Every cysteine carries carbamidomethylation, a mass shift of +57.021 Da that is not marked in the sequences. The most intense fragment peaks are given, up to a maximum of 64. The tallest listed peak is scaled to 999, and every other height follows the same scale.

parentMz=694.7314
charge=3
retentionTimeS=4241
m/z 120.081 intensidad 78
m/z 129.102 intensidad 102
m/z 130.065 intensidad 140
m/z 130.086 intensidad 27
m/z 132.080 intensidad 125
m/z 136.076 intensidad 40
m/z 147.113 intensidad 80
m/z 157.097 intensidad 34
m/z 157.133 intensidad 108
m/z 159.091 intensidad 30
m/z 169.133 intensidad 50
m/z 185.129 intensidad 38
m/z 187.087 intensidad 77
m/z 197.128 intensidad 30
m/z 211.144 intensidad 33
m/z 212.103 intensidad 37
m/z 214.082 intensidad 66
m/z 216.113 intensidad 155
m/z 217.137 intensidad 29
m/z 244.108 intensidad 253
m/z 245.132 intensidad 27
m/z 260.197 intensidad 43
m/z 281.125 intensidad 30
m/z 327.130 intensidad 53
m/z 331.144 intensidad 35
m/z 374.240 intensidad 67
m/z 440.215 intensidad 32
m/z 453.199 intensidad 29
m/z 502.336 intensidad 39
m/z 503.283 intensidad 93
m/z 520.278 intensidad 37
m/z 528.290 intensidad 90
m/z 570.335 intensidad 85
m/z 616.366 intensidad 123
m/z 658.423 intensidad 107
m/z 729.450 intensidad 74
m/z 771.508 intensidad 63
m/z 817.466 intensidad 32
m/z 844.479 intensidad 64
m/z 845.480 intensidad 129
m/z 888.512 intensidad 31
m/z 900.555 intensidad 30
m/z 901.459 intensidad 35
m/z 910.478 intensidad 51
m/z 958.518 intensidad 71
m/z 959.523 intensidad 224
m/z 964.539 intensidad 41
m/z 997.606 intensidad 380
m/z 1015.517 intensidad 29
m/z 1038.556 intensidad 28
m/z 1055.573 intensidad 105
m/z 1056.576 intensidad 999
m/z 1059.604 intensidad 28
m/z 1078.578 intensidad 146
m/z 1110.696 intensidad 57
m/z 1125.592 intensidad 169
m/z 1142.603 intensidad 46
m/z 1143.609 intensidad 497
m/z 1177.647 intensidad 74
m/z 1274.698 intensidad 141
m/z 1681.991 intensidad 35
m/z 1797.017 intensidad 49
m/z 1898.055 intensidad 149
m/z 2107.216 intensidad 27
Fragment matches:
| m/z | ion |
|---|---|
| 157.133 | a2 |
| 185.129 | b2 |
| 502.336 | y4 |
| 658.423 | y6 |
| 771.508 | y7 |
| 900.555 | y8 |
| 997.606 | y9 |
| 1110.696 | y10 |
| 1681.991 | y15 |
| 1797.017 | y16 |
| 1898.055 | y17 |
Ranking:
#1 AITDNLSEKLPELGVTILR [0.99]
Elemental formula: C92H160N24O30 | Calculated mass: 2081.1732 Da | Precursor error: -0.4 ppm | Matched intensity: 17% | Bonds covered: 9 of 18 | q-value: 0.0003 | Residues whose order the peaks leave open: A1-I2, N5-K9, G14-V15, T16-R19
Likely co-fragmented peptide: LPVNFDVETIIK/2 at m/z 694.40, with y1 147.113, b2 211.144, y2 260.197, y7 817.466, y8 964.539, b9 1015.517, y9 1078.578, y10 1177.647, y11 1274.698

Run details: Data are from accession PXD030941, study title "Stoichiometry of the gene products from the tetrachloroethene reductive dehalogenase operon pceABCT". Digestion: trypsin. The instrument in this experiment was Orbitrap Exploris 480.